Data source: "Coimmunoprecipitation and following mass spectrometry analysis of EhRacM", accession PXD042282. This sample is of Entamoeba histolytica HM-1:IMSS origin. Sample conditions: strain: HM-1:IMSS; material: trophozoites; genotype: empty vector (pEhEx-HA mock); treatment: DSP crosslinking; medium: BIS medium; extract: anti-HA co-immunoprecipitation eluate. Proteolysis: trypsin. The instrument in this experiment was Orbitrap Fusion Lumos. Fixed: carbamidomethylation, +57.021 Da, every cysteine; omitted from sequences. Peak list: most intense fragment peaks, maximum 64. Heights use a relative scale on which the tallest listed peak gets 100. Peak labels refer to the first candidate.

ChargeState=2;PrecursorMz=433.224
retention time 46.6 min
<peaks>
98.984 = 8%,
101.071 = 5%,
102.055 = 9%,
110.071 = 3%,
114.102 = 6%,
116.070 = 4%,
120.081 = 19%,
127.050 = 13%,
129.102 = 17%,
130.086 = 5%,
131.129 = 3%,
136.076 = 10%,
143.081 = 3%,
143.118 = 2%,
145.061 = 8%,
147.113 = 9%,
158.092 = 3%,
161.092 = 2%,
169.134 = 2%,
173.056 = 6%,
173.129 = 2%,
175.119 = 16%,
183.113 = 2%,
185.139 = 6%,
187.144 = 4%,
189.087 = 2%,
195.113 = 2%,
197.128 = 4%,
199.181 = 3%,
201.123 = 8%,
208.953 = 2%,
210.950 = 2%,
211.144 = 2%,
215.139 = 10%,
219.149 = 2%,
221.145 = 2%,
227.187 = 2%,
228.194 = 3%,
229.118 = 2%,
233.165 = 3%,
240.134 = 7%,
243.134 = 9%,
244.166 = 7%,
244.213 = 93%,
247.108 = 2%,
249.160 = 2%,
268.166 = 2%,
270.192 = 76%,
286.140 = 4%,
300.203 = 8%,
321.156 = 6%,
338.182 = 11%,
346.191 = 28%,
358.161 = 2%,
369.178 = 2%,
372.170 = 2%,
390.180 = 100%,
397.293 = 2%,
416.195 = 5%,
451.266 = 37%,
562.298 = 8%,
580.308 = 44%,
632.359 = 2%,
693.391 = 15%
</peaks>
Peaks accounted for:
- 102.055: Imm-E
- 136.076: Imm-Y
- 145.061: a2
- 158.092: y1-NH3
- 173.056: b2
- 175.119: y1
- 286.140: b3
- 321.156: y2-NH3
- 338.182: y2
- 358.161: internal-DLE
- 451.266: y3
- 562.298: y4-H2O
- 580.308: y4
- 693.391: y5
Likeliest peptide: GDLELYR [0.99]
Chemical formula: C38H60N10O13
Calculated monoisotopic mass: 864.4341 Da
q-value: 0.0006
From protein: Villin, putative (EHI_007480, C4LYC0)
Precursor neutral mass: 864.433 Da
Order not shown by the fragments: G1-D2